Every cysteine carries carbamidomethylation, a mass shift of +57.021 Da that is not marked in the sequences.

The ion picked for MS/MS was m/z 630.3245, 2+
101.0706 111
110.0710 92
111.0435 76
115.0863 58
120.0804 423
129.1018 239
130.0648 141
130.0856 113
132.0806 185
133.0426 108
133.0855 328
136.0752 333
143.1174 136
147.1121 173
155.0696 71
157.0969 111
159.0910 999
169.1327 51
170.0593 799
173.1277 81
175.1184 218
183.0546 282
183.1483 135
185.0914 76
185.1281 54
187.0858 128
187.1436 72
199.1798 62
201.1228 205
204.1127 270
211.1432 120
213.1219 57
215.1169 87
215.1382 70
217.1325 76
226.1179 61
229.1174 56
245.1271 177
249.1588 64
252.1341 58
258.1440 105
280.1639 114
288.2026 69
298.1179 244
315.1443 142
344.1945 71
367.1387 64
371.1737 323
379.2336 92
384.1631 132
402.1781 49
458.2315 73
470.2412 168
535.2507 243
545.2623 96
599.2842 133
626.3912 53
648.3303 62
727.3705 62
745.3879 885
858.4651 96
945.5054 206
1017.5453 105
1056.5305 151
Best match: WQSIPLCVEK
Chance of being right: 0.99
PTMs: only the fixed ones
Chemical formula: C57H90N14O16S
Precursor error: -2.8 ppm
Explained intensity: 44%
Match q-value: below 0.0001
Measured neutral mass: 1258.634 Da
Order taken from the database: W1-Q2, C7-E9
Peak assignments: 147.11 is y1 | 535.25 is y4 | 648.33 is y5 | 745.39 is y6 | 858.47 is y7 | 945.51 is y8 | 315.14 is b2 | 402.18 is b3 | 129.10 is y1-H2O | 130.09 is y1-NH3 | 258.14 is y2-H2O | 727.37 is y6-H2O | 1056.53 is y9-NH3 | 298.12 is b2-NH3 | 384.16 is b3-H2O | 371.17 is PLC internal | 470.24 is PLCV internal | 599.28 is PLCVE internal | 101.07 is immonium Q | 133.04 is immonium C(cam) | 159.09 is immonium W

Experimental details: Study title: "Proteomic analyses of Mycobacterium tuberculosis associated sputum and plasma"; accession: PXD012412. Species in the dataset: Mycobacterium tuberculosis and Homo sapiens. Sample details: extract: FASP tryptic digest. Enzymatic digestion was performed using trypsin. Note that the data were acquired on Q Exactive with HCD fragmentation.